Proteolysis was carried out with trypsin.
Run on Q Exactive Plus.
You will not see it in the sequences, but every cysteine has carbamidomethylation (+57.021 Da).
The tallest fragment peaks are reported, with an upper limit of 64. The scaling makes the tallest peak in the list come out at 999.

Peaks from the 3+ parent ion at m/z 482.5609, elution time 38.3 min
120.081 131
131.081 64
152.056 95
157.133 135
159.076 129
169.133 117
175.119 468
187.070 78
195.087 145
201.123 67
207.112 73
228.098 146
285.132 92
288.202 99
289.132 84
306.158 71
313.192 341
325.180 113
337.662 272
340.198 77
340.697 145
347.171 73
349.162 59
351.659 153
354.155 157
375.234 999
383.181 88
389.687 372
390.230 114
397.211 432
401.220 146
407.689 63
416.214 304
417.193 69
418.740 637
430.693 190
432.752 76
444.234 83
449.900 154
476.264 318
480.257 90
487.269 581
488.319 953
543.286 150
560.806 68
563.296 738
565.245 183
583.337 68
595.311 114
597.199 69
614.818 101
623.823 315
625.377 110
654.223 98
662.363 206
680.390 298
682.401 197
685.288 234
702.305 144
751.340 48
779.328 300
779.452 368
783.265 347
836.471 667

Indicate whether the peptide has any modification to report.
Yes, modified as follows: phosphorylation on S3.

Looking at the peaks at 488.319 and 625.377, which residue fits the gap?
Between the peaks lies a gap of 137.058, matching histidine (H), for which the residue mass is 137.059.

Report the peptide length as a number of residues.
13 residues in total.

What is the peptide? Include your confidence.
TGS[Phospho]FHGPGHISLR (secure, 99%)

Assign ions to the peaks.
imm F: 120.081
a2: 131.081
b2: 159.076
y1: 175.119
internal HG: 195.087
internal IS: 201.123
b3-H3PO4: 228.098
internal FH: 285.132
y2: 288.202
y5++: 313.192
internal HGPG: 349.162
y3: 375.234
y7++: 390.230
y8++: 418.740
b9-H3PO4++: 430.693
prec-H3PO4+++: 449.900
y9++: 487.269
y4: 488.319
y10++: 560.806
y11-H3PO4++: 595.311
y12-H3PO4++: 623.823
y5: 625.377
y6: 682.401
y7: 779.452
y8: 836.471

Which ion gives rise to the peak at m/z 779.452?
The annotation at m/z 779.452 is y7, which stands for the last 7 residues (PGHISLR), charge 1+.

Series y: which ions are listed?
y1, y2, y3, y4, y5, y6, y7, y8, y9 and y10.

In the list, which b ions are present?
b2.